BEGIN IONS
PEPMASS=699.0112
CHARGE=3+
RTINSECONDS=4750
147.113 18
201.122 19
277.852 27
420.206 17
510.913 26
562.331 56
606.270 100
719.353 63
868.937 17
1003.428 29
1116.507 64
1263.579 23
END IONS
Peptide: (+42.01)-MNAPDRFELFLLGEGESK
ID confidence: 0.90
Monoisotopic mass: 2094.0092 Da
Precursor error: +1.2 ppm
Matched intensity: 72%
Taxon: Saccharomyces cerevisiae
Precursor neutral mass: 2094.012 Da
Ions assigned:
147.113: y(1)
420.206: y(4)
606.270: y(6)
719.353: y(7)
868.937: y(15)++
1003.428: b(8)
1116.507: b(9)
1263.579: b(10)

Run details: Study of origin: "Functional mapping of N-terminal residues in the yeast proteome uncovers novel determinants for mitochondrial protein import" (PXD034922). The specimen is from Saccharomyces cerevisiae. Conditions of this sample: strain: BY4741; material: cells; genotype: ARD1-protein A tagged; treatment: bait Ard1p (NatA); extract: IgG affinity purification of translating ribosomes (sel-TRAP). Protein cleavage by trypsin. Mass spectrometer: Q Exactive. Fragmentation method: HCD.